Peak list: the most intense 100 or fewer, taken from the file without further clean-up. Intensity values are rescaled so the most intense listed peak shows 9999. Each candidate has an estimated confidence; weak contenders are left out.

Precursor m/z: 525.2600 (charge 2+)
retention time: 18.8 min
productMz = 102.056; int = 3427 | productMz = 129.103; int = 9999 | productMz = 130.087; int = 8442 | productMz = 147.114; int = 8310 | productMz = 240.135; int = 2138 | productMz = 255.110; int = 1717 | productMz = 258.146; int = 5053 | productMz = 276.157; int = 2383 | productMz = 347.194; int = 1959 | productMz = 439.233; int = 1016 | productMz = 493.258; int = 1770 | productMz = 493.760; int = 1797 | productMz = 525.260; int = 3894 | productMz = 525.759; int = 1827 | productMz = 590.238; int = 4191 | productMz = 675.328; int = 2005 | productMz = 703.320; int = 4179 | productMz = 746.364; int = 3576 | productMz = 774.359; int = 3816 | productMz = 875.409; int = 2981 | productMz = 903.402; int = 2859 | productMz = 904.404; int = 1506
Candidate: [Carbamidomethyl]-DRC[Carbamidomethyl]TLAEK (strong, 90%)
Modified residues: carbamidomethylation on the N-terminus and carbamidomethylation on C3
Elemental formula: C41H72N14O16S
Error: +7.9 ppm
Intensity explained: 91%
Source protein: Cofilin 1 (CFL1, F7DXG8)
Residues: 175-182
Organism: Equus caballus
Neutral mass: 1048.505 Da
Residues the ladder does not order: R2-T4
Ions assigned:
  129.103 y1-H2O
  130.087 y1-NH3
  147.114 y1
  258.146 y2-H2O
  590.238 b4
  703.320 b5
  525.260 parent++
  774.359 b6
  746.364 a6
  102.056 Imm-E
  875.409 a7
  903.402 b7
  276.157 y2
  675.328 a5
  347.194 y3
  525.759 parent++ 13C
  904.404 b7 13C
  439.233 y7++

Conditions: The sample was prepared from Equus caballus. Sample details: material: synovial fluid; extract: ProteoMiner depleted. Digestion: trypsin. These spectra were measured on Q Exactive.